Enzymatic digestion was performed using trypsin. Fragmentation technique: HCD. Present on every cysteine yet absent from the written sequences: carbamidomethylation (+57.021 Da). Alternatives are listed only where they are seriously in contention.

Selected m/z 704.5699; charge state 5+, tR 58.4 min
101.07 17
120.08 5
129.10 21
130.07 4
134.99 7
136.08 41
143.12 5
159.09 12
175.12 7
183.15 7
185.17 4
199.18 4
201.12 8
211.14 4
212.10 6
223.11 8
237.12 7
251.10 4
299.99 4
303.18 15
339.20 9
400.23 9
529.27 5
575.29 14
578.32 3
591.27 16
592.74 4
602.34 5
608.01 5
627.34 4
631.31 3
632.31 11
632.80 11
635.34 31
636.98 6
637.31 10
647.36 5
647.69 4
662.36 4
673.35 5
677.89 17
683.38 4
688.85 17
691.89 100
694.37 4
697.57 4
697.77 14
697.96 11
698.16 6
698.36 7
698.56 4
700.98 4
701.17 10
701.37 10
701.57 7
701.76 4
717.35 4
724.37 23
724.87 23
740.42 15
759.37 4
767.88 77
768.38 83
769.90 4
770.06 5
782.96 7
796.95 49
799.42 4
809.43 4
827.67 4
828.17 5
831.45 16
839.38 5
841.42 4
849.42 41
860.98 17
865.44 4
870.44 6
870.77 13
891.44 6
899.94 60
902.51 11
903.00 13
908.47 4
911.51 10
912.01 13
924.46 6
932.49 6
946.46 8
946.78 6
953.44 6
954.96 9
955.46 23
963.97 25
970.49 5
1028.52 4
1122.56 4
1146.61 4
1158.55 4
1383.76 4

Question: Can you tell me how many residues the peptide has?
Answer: Length: 30 residues.

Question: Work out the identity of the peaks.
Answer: 175.12 y1 +R, 303.18 y2 +Q, 529.27 y4 +PE, 717.35 y6 +TS, 575.29 y9 2+ +FRE, 632.31 y10 2+ +N, 688.85 y11 2+ +L, 724.37 y12 2+ +A, 767.88 y13 2+ +S, 849.42 y14 2+ +Y, 899.94 y15 2+ +T, 963.97 y16 2+ +Q, 799.42 b7, 578.32 b10 2+ +SRI, 635.34 b11 2+ +N, 691.89 b12 2+ +L, 740.42 b13 2+ +P, 796.95 b14 2+ +I, 860.98 b15 2+ +Q, 911.51 b16 2+ +T, 608.01 b16 3+, 662.36 b17 3+ +Y, 759.37 y13-NH3 2+, 954.96 y16-H2O 2+, 955.46 y16-NH3 2+, 902.51 b16-H2O 2+, 903.00 b16-NH3 2+, 701.17 p-NH3 5+, 183.15 internal LP-CO, 211.14 internal LP, 223.11 internal YS-CO, 251.10 internal YS, 339.20 internal PIQ, 101.07 immonium Q, 120.08 immonium F, 136.08 immonium Y, 632.80 y10 2+ isotope, 701.37 p-NH3 5+ isotope, 701.57 p-NH3 5+ 2nd isotope, 701.76 p-NH3 5+ 3rd isotope, 724.87 y12 2+ isotope, 768.38 y13 2+ isotope, 912.01 b16 2+ isotope

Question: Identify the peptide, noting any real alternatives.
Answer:
1. KLLEGEESRINLPIQTYSALNFRETSPEQR (prob. 99%)